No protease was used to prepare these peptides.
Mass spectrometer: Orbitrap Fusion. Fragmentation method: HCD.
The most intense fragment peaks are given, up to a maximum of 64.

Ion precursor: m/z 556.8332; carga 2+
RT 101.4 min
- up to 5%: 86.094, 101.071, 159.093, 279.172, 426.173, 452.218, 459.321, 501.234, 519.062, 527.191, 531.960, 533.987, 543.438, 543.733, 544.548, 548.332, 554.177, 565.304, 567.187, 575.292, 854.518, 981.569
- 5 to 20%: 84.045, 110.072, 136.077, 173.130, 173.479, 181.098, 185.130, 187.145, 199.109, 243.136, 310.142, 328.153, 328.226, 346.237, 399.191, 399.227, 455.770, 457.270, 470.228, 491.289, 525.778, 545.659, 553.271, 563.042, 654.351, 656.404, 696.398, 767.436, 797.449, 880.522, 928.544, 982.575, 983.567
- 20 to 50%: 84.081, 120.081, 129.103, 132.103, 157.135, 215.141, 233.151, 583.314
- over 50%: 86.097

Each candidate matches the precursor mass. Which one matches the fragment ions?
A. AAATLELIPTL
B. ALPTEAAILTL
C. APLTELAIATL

Choice B (ALPTEAAILTL).

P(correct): 99%
Identified fragments:
132.103	y1 +L
233.151	y2 +T
346.237	y3 +L
459.321	y4 +I
928.544	y9
185.130	b2 +AL
583.314	b6
654.351	b7 +A
767.436	b8 +I
880.522	b9 +L
981.569	b10 +T
215.141	y2-H2O
328.226	y3-H2O
565.304	b6-H2O
157.135	a2
181.098	int(PT-H2O)
199.109	int(PT)
310.142	int(PTE-H2O)
328.153	int(PTE)
399.191	int(PTEA)
470.228	int(PTEAA)
84.045	immonium E-H2O
86.097	immonium L/I